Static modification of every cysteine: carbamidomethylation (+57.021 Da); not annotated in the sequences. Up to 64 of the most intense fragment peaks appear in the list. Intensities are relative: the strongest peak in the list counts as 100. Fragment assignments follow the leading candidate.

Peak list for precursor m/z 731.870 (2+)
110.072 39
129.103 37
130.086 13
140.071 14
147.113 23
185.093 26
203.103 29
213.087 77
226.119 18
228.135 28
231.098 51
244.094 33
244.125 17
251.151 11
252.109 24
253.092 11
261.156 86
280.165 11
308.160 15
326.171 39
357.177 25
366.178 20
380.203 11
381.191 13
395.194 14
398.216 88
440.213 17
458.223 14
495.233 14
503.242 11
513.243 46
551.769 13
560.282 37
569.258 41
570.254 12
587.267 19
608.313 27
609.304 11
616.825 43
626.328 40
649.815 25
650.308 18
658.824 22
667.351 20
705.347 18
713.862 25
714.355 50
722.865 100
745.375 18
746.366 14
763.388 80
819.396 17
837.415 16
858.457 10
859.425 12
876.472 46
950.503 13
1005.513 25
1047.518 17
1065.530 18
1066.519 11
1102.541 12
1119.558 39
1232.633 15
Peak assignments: {"immonium H": 110.07, "y1-H2O": 129.10, "y1-NH3": 130.09, "y1": 147.11, "a2": 203.10, "b2-H2O": 213.09, "int LN": 228.14, "b2": 231.10, "int NE": 244.09, "int LH": 251.15, "int HN": 252.11, "int DH": 253.09, "y2": 261.16, "b3-H2O": 326.17, "int LNE": 357.18, "int HLD": 366.18, "y3-H2O": 380.20, "y3-NH3": 381.19, "y3": 398.22, "b4-H2O": 440.21, "b4": 458.22, "y4-H2O": 495.23, "y4": 513.24, "y9-NH3(2+)": 551.77, "y9(2+)": 560.28, "b5-H2O": 569.26, "b5": 587.27, "y5-H2O": 608.31, "y5-NH3": 609.30, "y10(2+)": 616.83, "y5": 626.33, "b11-H2O(2+)": 649.82, "b11-NH3(2+)": 650.31, "b11(2+)": 658.82, "y11(2+)": 667.35, "parent-H2O(2+)": 722.87, "y6-H2O": 745.38, "y6-NH3": 746.37, "y6": 763.39, "b7-H2O": 819.40, "b7": 837.42, "y7-H2O": 858.46, "y7": 876.47, "b8": 950.50, "y8": 1005.51, "b9-H2O": 1047.52, "b9": 1065.53, "y9-NH3": 1102.54, "y9": 1119.56, "y10": 1232.63}
Possible identities:
  ETLNELHLDHNK	0.99
Formula: C62H99N19O22
Theoretical neutral mass: 1461.7212 Da
Intensity explained: 86%
Bonds covered: 11 of 11
Protein match: Biglycan (BGN, P21810)
Protein positions: 229-240
Termini: one end was not made by the enzyme

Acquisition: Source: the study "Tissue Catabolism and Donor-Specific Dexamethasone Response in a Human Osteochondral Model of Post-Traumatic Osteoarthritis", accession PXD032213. This one is from Homo sapiens. enzyme=trypsin. Fragmentation by HCD; spectra measured on Q Exactive HF-X.